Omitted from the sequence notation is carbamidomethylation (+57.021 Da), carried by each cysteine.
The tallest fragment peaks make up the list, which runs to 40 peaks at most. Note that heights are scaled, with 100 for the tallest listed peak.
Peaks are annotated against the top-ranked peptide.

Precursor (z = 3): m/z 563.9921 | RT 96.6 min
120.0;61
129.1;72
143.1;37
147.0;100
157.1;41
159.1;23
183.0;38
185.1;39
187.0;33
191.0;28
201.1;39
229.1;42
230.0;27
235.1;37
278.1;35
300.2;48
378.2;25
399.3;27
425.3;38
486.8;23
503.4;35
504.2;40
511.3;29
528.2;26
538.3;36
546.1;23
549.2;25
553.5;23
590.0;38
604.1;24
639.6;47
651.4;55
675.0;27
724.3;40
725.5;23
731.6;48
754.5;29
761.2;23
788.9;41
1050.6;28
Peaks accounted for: immonium F at 120.0; y1-H2O at 129.1; y1 at 147.0; a2 at 201.1; b2 at 229.1; y2 at 278.1; b3 at 300.2; b7²⁺ at 378.2; y3 at 425.3; b10-H2O²⁺ at 511.3; y4 at 538.3; y10²⁺ at 590.0; y11²⁺ at 639.6; y5 at 651.4; y13²⁺ at 731.6; y14²⁺ at 788.9; y9 at 1050.6
Peptide: IDALVKDNAVLLFMK (prob. 99%)
Molecular formula: C78H132N18O21S
Calculated monoisotopic mass: 1688.9535 Da
Source protein: Glutaredoxin (grxD, A0A147HR83)
Location: 9-23
Observed mass: 1688.954 Da
Order taken from the database: N8-V10

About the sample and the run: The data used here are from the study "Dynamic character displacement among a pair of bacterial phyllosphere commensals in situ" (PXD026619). The study covers Rhizobium sp. Leaf68 and Sphingomonas sp. Leaf257. Digestion enzyme: trypsin. Spectra were recorded on Orbitrap Fusion using HCD fragmentation. Fragment tolerance: 0.5 m/z.